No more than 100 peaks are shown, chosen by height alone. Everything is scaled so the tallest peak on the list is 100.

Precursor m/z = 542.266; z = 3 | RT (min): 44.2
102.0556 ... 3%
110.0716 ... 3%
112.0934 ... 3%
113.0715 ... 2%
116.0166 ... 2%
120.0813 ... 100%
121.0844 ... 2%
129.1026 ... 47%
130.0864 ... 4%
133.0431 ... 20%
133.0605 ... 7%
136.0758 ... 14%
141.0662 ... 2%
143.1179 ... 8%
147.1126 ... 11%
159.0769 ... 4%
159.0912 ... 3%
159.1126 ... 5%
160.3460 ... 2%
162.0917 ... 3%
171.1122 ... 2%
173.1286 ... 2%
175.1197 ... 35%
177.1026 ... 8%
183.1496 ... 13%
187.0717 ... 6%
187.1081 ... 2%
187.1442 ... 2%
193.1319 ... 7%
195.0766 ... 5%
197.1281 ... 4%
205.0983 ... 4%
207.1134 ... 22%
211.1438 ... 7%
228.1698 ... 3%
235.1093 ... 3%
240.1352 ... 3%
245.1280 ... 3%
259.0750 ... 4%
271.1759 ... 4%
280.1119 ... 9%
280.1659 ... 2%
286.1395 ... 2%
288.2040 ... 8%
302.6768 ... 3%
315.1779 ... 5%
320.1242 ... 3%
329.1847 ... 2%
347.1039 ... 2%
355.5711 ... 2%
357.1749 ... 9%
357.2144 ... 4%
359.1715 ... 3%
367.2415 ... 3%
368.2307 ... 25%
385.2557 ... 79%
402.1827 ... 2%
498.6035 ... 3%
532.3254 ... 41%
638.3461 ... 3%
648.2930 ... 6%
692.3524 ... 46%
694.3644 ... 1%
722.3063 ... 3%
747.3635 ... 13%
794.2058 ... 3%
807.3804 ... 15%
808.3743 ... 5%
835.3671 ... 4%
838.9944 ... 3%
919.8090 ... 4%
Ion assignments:
175.1197,y(1) +R
288.2040,y(2) +L
385.2557,y(3) +P
193.1319,y(3)²⁺
532.3254,y(4) +F
692.3524,y(5) +C[Carbamidomethyl]
807.3804,y(6) +D
228.1698,b(2) +VK
357.2144,b(3) +E
747.3635,b(7)
271.1759,y(2)-NH3
368.2307,y(3)-NH3
211.1438,b(2)-NH3
159.0769,DA-CO internal
177.1026,GF-CO internal
187.0717,DA internal
205.0983,GF internal
245.1280,FP internal
320.1242,GFD internal
329.1847,KEA internal
347.1039,ADC[Carbamidomethyl] internal
102.0556,immonium E
120.0813,immonium F
133.0431,immonium C(cam)
121.0844,immonium F isotope
Candidate: VKEAGFDADC[Carbamidomethyl]FPLR, probability 98%
Molecular formula: C72H109N19O22S
Theoretical neutral mass: 1623.7715 Da
Cleavages seen: 9 of 13
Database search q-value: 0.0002
Protein: Lipoprotein (TPE_0843, S6A875)
Position in protein: 101-114
Neutral mass: 1623.776 Da
Residues the ladder does not order: V1-K2, A4-D7

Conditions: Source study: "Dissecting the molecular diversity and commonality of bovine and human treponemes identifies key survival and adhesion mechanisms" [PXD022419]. Conditions of this sample: organism: Treponema pedis; material: cell pellet. enzyme=trypsin. Spectra were acquired on Q Exactive.